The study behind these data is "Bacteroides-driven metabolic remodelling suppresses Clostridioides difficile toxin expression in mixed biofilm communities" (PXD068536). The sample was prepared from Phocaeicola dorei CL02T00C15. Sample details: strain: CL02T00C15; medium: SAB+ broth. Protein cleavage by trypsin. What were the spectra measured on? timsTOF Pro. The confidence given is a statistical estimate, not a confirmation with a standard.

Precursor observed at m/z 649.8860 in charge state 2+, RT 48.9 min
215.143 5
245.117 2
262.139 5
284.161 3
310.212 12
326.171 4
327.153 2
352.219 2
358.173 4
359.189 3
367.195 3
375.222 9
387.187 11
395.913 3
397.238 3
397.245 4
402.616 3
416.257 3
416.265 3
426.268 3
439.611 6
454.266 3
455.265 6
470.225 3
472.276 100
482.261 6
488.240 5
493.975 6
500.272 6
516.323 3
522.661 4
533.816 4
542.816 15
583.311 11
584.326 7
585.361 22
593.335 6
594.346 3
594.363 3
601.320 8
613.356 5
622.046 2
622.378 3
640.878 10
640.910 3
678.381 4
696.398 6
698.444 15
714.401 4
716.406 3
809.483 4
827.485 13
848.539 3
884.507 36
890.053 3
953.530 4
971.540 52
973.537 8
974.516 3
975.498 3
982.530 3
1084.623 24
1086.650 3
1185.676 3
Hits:
#1 LTLSGELLPLDK [50%]
#2 LTLSGEILPLDK [50%]
Fragment matches for the leading candidate: 262.139 -> y2 | 375.222 -> y3 | 585.361 -> y5 | 698.444 -> y6 | 884.507 -> y8 | 971.540 -> y9 | 1084.623 -> y10 | 542.816 -> y10++ | 1185.676 -> y11 | 593.335 -> y11++ | 472.276 -> b5 | 601.320 -> b6 | 714.401 -> b7 | 827.485 -> b8 | 953.530 -> y9-H2O | 533.816 -> y10-H2O++ | 310.212 -> b3-H2O | 397.245 -> b4-H2O | 454.266 -> b5-H2O | 583.311 -> b6-H2O | 696.398 -> b7-H2O | 809.483 -> b8-H2O | 640.878 -> prec-H2O++ | 326.171 -> int. PLD | 359.189 -> int. TLSG | 387.187 -> int. LSGE